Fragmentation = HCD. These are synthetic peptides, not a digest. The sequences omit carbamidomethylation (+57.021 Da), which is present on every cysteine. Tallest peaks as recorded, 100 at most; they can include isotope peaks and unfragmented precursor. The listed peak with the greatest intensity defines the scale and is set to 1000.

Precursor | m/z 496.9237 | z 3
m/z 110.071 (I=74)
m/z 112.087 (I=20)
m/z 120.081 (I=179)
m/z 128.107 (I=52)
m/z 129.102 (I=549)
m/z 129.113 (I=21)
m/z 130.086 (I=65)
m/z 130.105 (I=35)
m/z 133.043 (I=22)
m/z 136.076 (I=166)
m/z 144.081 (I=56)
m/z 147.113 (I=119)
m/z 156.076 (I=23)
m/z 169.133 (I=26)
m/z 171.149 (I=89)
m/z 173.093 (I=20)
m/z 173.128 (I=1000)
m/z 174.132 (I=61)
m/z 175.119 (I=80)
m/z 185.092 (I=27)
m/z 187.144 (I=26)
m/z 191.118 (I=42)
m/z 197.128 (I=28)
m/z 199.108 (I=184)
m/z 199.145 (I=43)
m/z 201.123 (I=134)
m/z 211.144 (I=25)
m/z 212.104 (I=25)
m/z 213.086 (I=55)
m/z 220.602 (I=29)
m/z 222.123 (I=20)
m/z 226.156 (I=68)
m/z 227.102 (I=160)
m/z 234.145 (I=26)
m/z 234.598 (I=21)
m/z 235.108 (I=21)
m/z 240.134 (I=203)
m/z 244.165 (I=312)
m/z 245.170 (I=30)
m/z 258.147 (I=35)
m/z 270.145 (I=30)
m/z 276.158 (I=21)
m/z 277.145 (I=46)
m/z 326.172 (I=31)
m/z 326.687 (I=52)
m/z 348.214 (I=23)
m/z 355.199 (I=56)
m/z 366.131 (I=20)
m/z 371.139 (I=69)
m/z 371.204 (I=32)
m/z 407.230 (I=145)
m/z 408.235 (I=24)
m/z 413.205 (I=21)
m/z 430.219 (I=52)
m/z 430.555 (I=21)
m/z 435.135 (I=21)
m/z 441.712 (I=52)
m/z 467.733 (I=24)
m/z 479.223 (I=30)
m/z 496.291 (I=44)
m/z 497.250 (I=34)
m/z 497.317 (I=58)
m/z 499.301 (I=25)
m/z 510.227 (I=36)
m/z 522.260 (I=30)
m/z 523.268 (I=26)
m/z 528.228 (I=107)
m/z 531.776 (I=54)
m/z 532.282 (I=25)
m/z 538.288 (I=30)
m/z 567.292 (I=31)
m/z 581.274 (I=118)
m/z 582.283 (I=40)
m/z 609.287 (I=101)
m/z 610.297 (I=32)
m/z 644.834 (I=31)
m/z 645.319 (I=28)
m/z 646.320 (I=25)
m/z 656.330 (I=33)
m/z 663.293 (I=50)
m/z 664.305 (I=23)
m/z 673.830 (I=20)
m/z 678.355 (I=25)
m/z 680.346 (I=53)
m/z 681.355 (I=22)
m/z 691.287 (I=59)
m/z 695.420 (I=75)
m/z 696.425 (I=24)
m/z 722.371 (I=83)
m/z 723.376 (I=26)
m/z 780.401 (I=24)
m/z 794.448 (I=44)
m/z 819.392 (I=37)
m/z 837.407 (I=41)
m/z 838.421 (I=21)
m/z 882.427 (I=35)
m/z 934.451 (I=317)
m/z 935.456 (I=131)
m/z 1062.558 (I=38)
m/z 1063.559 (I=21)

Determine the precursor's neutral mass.
It is 1487.749 Da, since (m/z − 1.00728) × 3 gives that value.

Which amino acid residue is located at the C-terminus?
Lysine, K.

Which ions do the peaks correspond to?
y1-H2O 129.102, y1-NH3 130.086, y1-H2O iso1 130.105, immonium Y 136.076, y1 147.113, a2 173.128, a2 iso1 174.132, internal PD-CO 185.092, internal PE-CO 199.108, b2 201.123, internal LP 211.144, internal PD 213.086, y2-H2O 226.156, internal PE 227.102, internal EK-H2O 240.134, y2 244.165, y2 iso1 245.170, internal EK 258.147, internal PDI 326.172, b6++ 326.687, internal PEK 355.199, internal SDY 366.131, y3 407.230, y3 iso1 408.235, internal PDIS 413.205, y11+++ 430.219, y11+++ iso1 430.555, y8++ 467.733, y4 522.260, internal PDISD 528.228, y9++ 531.776, y9++ iso1 532.282, b5-NH3 538.288, y5 609.287, y11++ 644.834, y6 722.371, y6 iso1 723.376, y7-H2O 819.392, y7 837.407, y8 934.451, y8 iso1 935.456, y9 1062.558, y9 iso1 1063.559

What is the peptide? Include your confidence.
SLPEKPDISDYPK
Chance of being right: 0.99